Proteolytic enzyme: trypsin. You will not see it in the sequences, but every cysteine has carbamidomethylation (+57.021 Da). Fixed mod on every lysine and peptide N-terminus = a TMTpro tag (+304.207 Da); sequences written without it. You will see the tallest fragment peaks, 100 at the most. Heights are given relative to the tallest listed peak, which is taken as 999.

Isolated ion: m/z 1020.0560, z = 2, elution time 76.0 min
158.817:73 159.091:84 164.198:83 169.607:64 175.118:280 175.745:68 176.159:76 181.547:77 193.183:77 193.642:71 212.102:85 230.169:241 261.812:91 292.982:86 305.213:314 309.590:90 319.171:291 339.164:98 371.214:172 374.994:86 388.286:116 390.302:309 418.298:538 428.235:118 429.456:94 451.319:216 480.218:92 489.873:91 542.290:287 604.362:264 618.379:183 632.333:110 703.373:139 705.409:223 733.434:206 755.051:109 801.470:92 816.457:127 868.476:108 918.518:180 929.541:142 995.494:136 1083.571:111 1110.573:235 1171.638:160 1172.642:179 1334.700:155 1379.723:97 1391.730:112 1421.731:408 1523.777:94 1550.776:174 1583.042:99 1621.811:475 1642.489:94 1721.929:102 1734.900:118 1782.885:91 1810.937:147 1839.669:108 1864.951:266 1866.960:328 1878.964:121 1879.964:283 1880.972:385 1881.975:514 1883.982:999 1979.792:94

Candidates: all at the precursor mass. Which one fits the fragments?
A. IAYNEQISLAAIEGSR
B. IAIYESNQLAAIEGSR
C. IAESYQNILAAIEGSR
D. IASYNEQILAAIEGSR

C, peptide IAESYQNILAAIEGSR. The b and y ions that match come to 8 for A, 8 for B, 16 for C and 10 for D.

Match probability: 99%
Interpreted peaks: b_1 (418.30) | y_15 (1621.81) | y_13 (1421.73) | intact tag (305.21) | a_1 (390.30) | y_3 (319.17) | y_1 (175.12) | b_7 (1110.57) | b_4 (705.41) | b_3 (618.38) | y_11+i (1172.64) | y_14 (1550.78) | y_11 (1171.64) | y_12 (1334.70) | y_9 (929.54) | y_7 (703.37) | y_8 (816.46) | y_6 (632.33) | b_5 (868.48)